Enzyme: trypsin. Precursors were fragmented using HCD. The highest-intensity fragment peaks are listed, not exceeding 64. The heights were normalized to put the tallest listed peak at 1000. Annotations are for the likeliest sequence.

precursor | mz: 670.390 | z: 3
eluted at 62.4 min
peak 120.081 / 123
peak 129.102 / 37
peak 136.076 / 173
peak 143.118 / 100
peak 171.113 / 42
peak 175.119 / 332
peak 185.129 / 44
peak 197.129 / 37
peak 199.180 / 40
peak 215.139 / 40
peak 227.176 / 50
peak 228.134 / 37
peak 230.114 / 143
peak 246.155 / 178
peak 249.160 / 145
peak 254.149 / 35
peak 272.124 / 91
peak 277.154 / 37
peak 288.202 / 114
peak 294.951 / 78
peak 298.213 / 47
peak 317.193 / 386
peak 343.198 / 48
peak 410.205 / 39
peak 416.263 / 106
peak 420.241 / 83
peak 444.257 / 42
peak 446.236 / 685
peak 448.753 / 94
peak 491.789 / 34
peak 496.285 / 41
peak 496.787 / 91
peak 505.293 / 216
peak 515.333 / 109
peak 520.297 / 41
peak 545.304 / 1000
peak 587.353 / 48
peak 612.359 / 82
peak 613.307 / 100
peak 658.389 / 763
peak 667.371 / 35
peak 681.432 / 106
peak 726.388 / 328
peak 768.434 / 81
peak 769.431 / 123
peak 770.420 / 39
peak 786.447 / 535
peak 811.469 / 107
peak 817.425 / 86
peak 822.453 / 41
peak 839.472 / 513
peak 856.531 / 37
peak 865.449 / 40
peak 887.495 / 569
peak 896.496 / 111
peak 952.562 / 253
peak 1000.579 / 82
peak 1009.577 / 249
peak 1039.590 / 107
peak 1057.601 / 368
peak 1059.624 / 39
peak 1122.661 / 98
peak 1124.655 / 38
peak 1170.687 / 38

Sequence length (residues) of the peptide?
It has 18 residues.

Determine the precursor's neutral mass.
Result 2008.148 Da; calc: (m/z − 1.00728) × 3.

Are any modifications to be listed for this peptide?
The answer is no.

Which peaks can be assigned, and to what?
| m/z | ion |
|---|---|
| 175.12 | y1 |
| 246.16 | y2 |
| 317.19 | y3 |
| 446.24 | y4 |
| 545.30 | y5 |
| 658.39 | y6 |
| 786.45 | y7 |
| 887.50 | y8 |
| 1000.58 | y9 |
| 1057.60 | y10 |
| 1170.69 | y11 |
| 613.31 | b5 |
| 726.39 | b6 |
| 839.47 | b7 |
| 420.24 | b7 2+ |
| 952.56 | b8 |
| 1009.58 | b9 |
| 505.29 | b9 2+ |
| 1122.66 | b10 |
| 612.36 | b11 2+ |
| 768.43 | y7-H2O |
| 491.79 | y9-H2O 2+ |
| 1039.59 | y10-H2O |
| 520.30 | y10-H2O 2+ |
| 822.45 | b7-NH3 |
| 496.29 | b9-H2O 2+ |
| 230.11 | a2 |
| 143.12 | int. LG-CO |
| 171.11 | int. LG |
| 185.13 | int. AL |
| 197.13 | int. LT-H2O |
| 199.18 | int. LL-CO |
| 215.14 | int. LT |
| 227.18 | int. LL |
| 272.12 | int. EAA |
| 298.21 | int. ALL |
| 343.20 | int. LTQ |

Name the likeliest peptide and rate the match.
QERQALLLGLTQLVEAAR, very strong, 99%

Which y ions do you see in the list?
y1, y2, y3, y4, y5, y6, y7, y8, y9, y10 and y11.

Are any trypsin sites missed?
Missed sites: 1, after R3.